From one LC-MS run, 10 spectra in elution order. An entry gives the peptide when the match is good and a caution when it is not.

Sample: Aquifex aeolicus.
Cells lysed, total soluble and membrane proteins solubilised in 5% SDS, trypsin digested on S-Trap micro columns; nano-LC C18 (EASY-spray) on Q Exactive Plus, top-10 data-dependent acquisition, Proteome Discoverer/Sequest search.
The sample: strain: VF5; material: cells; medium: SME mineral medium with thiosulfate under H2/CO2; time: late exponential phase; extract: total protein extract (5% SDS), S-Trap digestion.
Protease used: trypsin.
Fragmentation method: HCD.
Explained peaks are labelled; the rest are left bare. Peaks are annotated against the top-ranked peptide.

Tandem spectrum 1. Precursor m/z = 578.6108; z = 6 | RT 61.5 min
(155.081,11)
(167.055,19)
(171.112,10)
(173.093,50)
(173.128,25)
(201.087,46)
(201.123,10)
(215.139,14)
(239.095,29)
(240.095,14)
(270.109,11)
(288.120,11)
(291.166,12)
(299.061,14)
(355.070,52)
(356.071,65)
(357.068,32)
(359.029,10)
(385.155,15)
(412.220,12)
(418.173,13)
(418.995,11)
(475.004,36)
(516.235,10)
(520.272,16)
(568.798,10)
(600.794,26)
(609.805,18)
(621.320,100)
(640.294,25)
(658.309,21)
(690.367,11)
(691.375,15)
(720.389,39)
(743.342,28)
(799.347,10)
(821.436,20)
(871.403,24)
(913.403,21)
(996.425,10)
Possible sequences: not identified
A peptide near this m/z would explain some peaks: AESIDPDANTVTTQSGK (3+), giving b2 201.087, b3 288.120, y3 291.166, y5 520.272, y6 621.320, y7 720.389, b8 799.347, y8 821.436

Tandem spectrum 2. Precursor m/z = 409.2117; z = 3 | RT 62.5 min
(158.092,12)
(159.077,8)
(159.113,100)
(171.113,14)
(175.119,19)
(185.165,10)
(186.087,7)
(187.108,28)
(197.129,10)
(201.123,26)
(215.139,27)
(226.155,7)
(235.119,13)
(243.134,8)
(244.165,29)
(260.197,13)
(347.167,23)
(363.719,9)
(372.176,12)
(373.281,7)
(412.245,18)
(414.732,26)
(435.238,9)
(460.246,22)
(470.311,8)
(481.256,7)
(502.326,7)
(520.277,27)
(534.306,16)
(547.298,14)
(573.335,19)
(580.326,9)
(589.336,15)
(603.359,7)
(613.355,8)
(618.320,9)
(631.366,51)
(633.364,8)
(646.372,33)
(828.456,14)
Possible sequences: unidentified

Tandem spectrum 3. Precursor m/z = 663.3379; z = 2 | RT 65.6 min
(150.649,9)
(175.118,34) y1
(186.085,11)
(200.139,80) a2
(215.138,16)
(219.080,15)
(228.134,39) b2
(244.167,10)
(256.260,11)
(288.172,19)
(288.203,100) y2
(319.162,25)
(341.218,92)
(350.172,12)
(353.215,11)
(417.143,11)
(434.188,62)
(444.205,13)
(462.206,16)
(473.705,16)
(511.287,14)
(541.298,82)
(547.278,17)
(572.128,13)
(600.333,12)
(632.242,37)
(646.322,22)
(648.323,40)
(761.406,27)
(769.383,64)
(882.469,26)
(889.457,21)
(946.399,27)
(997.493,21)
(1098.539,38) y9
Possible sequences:
* VQHSNSNRDLR - 50%

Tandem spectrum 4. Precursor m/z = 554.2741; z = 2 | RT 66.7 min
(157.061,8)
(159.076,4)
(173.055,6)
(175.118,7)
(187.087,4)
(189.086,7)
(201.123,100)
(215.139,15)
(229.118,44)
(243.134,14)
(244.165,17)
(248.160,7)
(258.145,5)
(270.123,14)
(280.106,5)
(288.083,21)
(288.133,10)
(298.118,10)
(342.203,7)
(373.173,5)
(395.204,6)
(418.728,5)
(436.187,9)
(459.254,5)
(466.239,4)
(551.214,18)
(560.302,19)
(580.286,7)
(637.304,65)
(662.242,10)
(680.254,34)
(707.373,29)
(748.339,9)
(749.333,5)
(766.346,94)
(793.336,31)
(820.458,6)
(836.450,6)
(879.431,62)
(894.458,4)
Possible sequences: none found

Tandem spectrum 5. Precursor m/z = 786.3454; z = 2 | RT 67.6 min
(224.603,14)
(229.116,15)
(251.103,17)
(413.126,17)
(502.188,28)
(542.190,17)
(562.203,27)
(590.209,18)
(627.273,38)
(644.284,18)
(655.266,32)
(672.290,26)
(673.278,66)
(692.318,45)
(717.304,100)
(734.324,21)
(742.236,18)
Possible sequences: unidentified

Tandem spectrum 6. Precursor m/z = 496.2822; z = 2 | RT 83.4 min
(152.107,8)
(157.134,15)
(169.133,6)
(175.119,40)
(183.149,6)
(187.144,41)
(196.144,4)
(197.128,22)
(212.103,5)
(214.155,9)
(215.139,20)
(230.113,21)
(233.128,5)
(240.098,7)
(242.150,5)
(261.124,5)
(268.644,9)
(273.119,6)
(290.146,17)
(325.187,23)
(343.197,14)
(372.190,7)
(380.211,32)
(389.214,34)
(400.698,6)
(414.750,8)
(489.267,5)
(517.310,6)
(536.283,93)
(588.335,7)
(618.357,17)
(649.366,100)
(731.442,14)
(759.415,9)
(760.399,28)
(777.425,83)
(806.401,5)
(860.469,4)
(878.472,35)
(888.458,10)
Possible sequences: unassigned

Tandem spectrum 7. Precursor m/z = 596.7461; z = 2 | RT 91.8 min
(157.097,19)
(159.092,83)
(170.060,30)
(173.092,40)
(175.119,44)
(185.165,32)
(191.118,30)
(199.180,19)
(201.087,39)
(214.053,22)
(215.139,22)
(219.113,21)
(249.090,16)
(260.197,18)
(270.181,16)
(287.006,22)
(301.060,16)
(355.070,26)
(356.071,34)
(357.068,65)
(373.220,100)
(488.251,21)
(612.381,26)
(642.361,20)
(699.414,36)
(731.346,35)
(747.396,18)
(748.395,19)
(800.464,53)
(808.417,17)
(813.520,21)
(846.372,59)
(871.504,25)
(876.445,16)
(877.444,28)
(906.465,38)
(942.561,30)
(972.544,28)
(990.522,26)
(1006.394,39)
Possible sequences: unassigned

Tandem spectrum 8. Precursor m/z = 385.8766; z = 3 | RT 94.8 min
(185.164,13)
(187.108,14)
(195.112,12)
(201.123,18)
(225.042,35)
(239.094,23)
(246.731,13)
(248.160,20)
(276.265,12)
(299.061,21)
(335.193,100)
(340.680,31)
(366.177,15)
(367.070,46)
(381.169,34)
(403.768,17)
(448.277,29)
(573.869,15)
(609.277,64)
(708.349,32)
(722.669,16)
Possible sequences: unassigned

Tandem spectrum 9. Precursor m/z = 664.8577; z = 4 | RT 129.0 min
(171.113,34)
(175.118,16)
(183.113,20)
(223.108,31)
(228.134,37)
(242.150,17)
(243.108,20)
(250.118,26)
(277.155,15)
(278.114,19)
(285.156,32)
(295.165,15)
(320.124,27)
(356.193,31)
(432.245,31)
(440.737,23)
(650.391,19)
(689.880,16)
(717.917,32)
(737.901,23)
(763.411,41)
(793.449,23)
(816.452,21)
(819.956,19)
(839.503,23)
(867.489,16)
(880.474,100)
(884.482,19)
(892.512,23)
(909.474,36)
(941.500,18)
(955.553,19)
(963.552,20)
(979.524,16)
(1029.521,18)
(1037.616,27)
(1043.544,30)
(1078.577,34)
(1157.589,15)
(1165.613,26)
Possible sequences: unassigned

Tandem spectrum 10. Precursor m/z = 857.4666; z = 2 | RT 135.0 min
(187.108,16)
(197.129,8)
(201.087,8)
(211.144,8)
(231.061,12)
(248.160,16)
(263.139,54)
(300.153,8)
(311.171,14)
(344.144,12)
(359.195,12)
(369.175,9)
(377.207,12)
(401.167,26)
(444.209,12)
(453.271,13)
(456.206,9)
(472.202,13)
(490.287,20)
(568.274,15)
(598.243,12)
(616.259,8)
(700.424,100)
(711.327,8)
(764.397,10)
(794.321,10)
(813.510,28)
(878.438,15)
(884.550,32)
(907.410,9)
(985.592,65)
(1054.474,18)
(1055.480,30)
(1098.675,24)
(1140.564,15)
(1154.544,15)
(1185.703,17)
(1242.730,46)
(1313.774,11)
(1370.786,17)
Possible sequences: no peptide assigned